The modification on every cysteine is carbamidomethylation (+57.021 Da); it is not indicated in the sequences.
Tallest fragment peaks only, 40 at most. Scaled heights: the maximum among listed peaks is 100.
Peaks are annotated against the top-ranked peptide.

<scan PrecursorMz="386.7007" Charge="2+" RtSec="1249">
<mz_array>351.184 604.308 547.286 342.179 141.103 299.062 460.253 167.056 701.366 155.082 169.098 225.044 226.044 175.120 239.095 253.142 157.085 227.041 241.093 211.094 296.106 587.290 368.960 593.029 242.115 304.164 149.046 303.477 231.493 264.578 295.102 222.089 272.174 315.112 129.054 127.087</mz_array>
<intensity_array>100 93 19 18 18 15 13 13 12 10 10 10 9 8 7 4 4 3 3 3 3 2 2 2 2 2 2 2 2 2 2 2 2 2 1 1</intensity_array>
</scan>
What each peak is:
* 175.120 = y1
* 304.164 = y2
* 460.253 = y4
* 547.286 = y5
* 604.308 = y6
* 701.366 = y7
* 351.184 = y7^2
* 169.098 = b2
* 342.179 = y7-H2O^2
* 141.103 = a2
* 127.087 = int(PG-CO)
* 155.082 = int(PG)
* 242.115 = int(PGS)
Assignment: APGSGVER
How sure: 99%
Molecular formula: C31H53N11O12
Calculated mass: 771.3875 Da
Intensity explained: 76%
From protein: m7GpppX diphosphatase (DCPS, Q96C86)
Organism: Homo sapiens
Measured neutral mass: 771.387 Da

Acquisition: Sample from Homo sapiens. Ions fragmented via HCD.